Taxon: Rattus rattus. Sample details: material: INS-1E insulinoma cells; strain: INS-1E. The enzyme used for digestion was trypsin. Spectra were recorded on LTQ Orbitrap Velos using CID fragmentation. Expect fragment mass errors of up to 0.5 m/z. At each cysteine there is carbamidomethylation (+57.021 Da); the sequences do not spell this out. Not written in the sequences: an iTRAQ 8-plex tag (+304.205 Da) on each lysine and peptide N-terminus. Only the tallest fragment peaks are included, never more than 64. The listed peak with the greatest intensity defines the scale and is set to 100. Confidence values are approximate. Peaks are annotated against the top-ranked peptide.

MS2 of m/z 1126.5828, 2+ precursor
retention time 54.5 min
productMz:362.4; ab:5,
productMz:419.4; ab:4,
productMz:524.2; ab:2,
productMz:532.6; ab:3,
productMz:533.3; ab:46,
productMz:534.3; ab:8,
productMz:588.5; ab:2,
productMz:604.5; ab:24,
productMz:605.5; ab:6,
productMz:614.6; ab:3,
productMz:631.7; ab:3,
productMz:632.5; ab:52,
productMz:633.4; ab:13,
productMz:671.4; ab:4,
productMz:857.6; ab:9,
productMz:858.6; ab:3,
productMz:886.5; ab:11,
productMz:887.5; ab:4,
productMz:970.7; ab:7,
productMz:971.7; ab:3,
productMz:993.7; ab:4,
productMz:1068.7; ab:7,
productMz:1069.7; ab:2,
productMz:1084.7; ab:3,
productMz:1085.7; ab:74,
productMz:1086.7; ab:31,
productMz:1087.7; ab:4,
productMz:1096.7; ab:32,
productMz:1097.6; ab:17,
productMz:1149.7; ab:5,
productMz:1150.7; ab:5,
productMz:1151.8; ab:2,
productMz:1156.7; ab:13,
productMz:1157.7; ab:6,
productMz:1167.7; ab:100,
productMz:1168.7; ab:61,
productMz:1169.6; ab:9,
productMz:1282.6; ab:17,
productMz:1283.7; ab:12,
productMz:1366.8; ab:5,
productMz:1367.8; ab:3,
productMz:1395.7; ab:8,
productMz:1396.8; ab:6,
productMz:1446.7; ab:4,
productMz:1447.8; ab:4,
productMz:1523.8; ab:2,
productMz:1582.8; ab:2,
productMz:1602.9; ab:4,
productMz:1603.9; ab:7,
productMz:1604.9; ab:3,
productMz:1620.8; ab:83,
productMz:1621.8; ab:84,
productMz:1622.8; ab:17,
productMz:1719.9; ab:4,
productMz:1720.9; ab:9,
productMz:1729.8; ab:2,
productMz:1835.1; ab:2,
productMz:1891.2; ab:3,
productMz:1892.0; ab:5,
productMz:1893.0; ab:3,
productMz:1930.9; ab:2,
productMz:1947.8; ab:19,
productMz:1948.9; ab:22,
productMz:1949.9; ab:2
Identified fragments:
ion	m/z
y4	524.2
y5	671.4
y7	886.5
y9	1096.7
y10	1167.7
y11	1282.6
y12	1395.7
y13	1523.8
y14	1620.8
y15	1719.9
b1	362.4
b2	419.4
b3	533.3
b4	632.5
b6	857.6
b7	970.7
b8	1085.7
b9	1156.7
b11	1366.8
b15	1892.0
y10-H2O	1149.7
y10-NH3	1150.7
y14-H2O	1602.9
y14-NH3	1603.9
b4-H2O	614.6
b8-NH3	1068.7
a4	604.5
b3 isotope	534.3
b4 isotope	633.4
b6 isotope	858.6
y7 isotope	887.5
b7 isotope	971.7
b8-NH3 isotope	1069.7
b8 isotope	1086.7
y9 isotope	1097.6
y10-NH3 isotope	1151.8
b9 isotope	1157.7
y10 isotope	1168.7
y11 isotope	1283.7
b11 isotope	1367.8
y12 isotope	1396.8
y14-NH3 isotope	1604.9
y14 isotope	1621.8
b15 isotope	1893.0
Candidate: GGNVPQLDAPISQFYADR
Posterior probability: 0.99
Modifications: only the fixed ones; Elemental formula: C93[13C]7H154N27[15N]O31; Precursor mass error: -1.3 ppm; Cleavages seen: 13 of 17; Source protein: Calcium dependent secretion activator (Cadps, A0A8I6B2G7); Protein positions: 640-657